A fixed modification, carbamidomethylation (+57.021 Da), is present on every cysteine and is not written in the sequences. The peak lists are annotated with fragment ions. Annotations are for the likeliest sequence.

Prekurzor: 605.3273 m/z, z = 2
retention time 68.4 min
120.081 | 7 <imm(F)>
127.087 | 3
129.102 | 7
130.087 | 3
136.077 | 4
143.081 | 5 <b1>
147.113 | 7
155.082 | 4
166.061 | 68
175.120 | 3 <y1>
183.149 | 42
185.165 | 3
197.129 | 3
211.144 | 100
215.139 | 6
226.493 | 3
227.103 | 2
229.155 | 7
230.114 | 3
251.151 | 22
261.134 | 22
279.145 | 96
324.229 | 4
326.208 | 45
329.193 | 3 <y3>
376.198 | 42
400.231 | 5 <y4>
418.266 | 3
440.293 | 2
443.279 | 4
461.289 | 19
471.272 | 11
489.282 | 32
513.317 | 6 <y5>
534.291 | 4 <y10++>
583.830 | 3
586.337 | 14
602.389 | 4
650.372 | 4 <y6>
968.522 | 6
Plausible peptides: {"[+43.0058]-VVGNFHIAPGR": "40%"}
Measured neutral mass: 1208.640 Da

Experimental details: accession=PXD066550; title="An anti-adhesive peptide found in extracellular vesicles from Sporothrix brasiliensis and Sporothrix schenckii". The sample was obtained from Sporothrix sp. The proteins underwent trypsin digestion. Instrument: Orbitrap Exploris 480 (fragmentation by HCD).